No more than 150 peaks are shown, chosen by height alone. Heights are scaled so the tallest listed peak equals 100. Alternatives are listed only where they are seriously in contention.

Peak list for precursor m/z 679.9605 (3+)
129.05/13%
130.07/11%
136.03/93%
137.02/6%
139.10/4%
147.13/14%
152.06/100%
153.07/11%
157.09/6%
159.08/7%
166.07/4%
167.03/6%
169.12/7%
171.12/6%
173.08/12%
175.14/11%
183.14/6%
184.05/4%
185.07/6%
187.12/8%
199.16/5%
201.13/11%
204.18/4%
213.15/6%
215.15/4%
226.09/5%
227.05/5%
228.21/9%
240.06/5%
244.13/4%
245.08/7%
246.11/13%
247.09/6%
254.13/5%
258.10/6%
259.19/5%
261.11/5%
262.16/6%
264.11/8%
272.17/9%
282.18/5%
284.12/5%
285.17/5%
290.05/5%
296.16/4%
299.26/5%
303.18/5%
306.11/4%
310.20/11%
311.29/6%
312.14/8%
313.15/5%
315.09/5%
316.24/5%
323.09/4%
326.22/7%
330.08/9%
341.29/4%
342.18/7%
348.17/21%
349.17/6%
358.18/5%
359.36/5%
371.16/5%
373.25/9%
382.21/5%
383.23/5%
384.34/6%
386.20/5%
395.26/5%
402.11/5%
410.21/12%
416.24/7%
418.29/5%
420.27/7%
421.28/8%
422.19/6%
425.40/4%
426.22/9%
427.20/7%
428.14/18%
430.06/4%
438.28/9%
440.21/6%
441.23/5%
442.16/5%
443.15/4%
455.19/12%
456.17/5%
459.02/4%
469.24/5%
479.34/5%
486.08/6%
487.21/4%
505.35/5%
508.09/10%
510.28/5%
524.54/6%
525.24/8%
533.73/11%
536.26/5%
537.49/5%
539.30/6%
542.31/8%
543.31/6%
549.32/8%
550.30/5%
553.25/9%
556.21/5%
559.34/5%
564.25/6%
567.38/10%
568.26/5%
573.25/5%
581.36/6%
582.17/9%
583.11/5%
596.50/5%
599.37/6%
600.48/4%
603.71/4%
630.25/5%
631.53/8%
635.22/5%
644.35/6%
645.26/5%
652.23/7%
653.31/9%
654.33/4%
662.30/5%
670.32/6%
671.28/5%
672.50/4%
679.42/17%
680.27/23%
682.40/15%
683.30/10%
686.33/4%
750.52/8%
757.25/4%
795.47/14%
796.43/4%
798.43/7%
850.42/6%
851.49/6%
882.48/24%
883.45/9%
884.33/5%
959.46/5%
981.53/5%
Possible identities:
1. TGS(ph)NISGASSDVSLDEQYK	low
2. TGSNIS(ph)GASSDVSLDEQYK	very low
3. T(ph)GSNISGASSDVSLDEQYK	very low
4. TGSNISGASS(ph)DVSLDEQYK	very low
Protein: Oxysterol-binding protein 1 (Osbp, Q3B7Z2)
Observed mass: 2036.860 Da
Ions assigned (first sequence): 136.03 is imm. Y; 147.13 is y1; 159.08 is b2; 228.21 is b3-H3PO4 or b5-H3PO4^2+; 310.20 is y2; 326.22 is b3; 428.14 is b9^2+; 438.28 is y3; 440.21 is b4; 455.19 is b5-H3PO4; 456.17 is b5-H3PO4 isotope; 525.24 is a5; 542.31 is b6-H3PO4; 553.25 is b5; 567.38 is y4; 568.26 is y4 isotope; 599.37 is b7-H3PO4; 682.40 is y5; 795.47 is y6; 796.43 is y6 isotope; 882.48 is y7; 883.45 is y7 isotope; 959.46 is b11-H3PO4; 981.53 is y8

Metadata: In terms of species, the sample is from Mus musculus. MS/MS acquired on Orbitrap Fusion Lumos. MS2 resolution: low (0.5 m/z tolerance).